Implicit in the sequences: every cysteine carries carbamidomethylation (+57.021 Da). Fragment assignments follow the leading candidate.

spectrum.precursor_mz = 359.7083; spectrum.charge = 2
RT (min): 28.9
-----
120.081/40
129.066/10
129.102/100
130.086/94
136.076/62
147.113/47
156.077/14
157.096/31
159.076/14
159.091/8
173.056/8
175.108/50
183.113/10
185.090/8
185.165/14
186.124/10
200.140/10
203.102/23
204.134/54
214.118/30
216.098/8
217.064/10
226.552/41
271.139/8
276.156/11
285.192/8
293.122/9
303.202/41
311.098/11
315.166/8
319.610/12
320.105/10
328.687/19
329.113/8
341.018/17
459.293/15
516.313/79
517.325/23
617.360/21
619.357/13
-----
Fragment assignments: 147.113: y1 | 204.134: y2 | 303.202: y3 | 459.293: y5 | 516.313: y6 | 617.360: y7 | 203.102: b2 | 129.102: y1-H2O | 130.086: y1-NH3 | 186.124: y2-H2O | 285.192: y3-H2O | 185.090: b2-H2O | 175.108: a2 | 157.096: GV internal | 159.076: TG internal | 214.118: GGV internal | 216.098: TGG internal | 315.166: TGGV internal
Best candidate: TTGGVVGK, firm
Modified residues: none
Chemical formula: C30H55N9O11
Calculated monoisotopic mass: 717.4021 Da
Mass error: -0.1 ppm
Share of listed intensity explained: 64%
Taxon: Fervidobacterium pennivorans
Precursor neutral mass: 717.402 Da
Cleavage: one end was not made by the enzyme

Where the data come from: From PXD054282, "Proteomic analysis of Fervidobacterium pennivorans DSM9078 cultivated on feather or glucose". The origin of the sample is Fervidobacterium pennivorans DSM 9078. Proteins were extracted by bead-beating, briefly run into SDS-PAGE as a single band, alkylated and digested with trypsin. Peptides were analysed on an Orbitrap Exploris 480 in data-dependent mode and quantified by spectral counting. Recorded for this sample: strain: DSM 9078; genome: CP003260. The digesting enzyme was trypsin. MS instrument: Orbitrap Exploris 480.